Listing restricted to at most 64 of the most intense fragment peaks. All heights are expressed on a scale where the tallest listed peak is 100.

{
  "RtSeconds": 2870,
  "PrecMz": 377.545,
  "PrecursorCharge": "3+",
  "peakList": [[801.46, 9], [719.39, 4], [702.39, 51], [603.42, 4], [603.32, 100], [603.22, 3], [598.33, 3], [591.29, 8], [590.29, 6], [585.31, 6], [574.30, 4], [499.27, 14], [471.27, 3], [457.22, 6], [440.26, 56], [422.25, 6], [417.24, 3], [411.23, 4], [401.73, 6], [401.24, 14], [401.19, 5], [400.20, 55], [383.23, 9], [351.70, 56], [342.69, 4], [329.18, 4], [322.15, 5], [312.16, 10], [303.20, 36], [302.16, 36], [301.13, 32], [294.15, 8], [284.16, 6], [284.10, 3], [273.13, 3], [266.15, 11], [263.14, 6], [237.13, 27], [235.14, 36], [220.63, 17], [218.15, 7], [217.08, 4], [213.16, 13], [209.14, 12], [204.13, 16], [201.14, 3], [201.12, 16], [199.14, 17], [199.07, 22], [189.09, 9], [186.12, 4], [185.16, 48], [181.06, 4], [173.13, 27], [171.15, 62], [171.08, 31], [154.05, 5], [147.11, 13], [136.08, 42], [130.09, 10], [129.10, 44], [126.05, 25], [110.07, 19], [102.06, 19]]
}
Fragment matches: 147.11 (y(1) +K), 204.13 (y(2) +G), 303.20 (y(3) +V), 440.26 (y(4) +H), 220.63 (y(4)^2), 603.32 (y(5) +Y), 302.16 (y(5)^2), 702.39 (y(6) +V), 351.70 (y(6)^2), 801.46 (y(7) +V), 217.08 (b(2) +ES), 129.10 (y(1)-18), 130.09 (y(1)-17), 186.12 (y(2)-18), 422.25 (y(4)-18), 199.07 (b(2)-18), 312.16 (b(3)-18), 411.23 (b(4)-18), 102.06 (a(1)), 189.09 (a(2)), 171.15 (int(VV-28)), 173.13 (int(SL-28)), 185.16 (int(LV-28)), 199.14 (int(VV)), 201.12 (int(SL)), 209.14 (int(HV-28)), 213.16 (int(LV)), 235.14 (int(VY-28)), 237.13 (int(HV)), 263.14 (int(VY)), 273.13 (int(YH-28)), 301.13 (int(YH)), 400.20 (int(VYH)), 457.22 (int(YHVG)), 499.27 (int(VVYH)), 110.07 (immonium H), 136.08 (immonium Y)
Putative IDs:
  ESLVVYHVGK, 99%
Monoisotopic mass: 1129.6132 Da | Cleavages seen: 8 of 9 | Order not shown by the fragments: E1-S2

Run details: The sample derives from Marchantia polymorpha. Sample details: run type: fraction series; material: thallus with rhizoids; pooled conditions: Tak-1, Tak-2, Mpfer-1, Mpmri-1; extract: strong cation exchange fractionation; fraction: SCX fraction 8. The proteins were cleaved with trypsin. Instrument used: Q Exactive Plus. Fragmentation used: HCD.